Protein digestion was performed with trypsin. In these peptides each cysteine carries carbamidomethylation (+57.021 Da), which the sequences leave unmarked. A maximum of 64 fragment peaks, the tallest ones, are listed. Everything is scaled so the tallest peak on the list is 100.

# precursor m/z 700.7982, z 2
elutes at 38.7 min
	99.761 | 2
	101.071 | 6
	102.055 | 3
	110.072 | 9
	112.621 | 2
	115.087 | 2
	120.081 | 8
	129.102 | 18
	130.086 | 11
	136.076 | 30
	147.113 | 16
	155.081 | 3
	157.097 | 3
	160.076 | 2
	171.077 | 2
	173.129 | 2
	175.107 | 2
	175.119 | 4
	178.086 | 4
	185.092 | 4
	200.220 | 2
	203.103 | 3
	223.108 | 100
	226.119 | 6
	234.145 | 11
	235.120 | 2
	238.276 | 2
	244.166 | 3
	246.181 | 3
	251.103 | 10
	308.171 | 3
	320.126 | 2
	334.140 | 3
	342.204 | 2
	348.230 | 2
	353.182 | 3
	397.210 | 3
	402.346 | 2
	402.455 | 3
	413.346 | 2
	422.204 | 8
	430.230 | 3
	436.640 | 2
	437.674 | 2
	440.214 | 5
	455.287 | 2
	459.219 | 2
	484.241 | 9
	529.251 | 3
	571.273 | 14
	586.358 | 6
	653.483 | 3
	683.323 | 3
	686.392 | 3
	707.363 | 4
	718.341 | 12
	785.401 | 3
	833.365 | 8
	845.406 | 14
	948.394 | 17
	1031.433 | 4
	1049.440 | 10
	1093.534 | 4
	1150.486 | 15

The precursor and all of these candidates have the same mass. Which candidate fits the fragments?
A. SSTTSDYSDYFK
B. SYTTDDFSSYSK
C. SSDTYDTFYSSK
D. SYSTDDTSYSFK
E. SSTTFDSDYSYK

Candidate B: SYTTDDFSSYSK. Matches among the b and y ions: 1 for A, 11 for B, 3 for C, 3 for D and 2 for E.

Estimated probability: 0.99
Assignments: 120.081 = immonium F | 129.102 = y1-H2O | 130.086 = y1-NH3 | 136.076 = immonium Y | 147.113 = y1 | 175.107 = internal-TT-CO | 185.092 = internal-TT-H2O | 203.103 = internal-TT | 223.108 = a2 | 234.145 = y2 | 251.103 = b2 | 334.140 = b3-H2O | 397.210 = y3 | 484.241 = y4 | 571.273 = y5 | 718.341 = y6 | 833.365 = y7 | 948.394 = y8 | 1031.433 = y9-H2O | 1049.440 = y9 | 1150.486 = y10